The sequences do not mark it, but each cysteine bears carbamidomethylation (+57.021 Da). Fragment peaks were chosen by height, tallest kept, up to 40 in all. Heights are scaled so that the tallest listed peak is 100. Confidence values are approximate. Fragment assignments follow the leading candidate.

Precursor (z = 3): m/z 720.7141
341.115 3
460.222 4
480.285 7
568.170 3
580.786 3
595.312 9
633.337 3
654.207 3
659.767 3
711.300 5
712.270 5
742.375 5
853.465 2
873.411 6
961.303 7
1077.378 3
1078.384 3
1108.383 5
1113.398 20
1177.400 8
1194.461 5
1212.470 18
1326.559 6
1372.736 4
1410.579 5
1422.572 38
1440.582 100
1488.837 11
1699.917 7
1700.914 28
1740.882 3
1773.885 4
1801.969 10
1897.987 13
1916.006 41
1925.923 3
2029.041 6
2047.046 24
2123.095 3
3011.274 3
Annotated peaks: 1488.84 y12 | 1700.91 y14 +PD | 1801.97 y15 +T | 1916.01 y16 +N | 2047.05 y17 +M | 460.22 b4 | 1897.99 y16-18 | 2029.04 y17-18
Top candidate: IMNTPDILQYMGLIERPR
Confidence in the match: 90%
Modified residues: none; Precursor mass error: -1.2 ppm; Intensity explained: 31%; Backbone bonds with an ion: 5 of 17; Precursor neutral mass: 2159.120 Da; Residues the ladder does not order: P5-D6, I7-R18

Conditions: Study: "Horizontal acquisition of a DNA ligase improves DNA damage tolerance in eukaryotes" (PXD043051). The analysed material came from Adineta vaga. Recorded for this sample: material: whole animal soluble protein extract. Digest: trypsin. Note that the instrument was timsTOF Pro.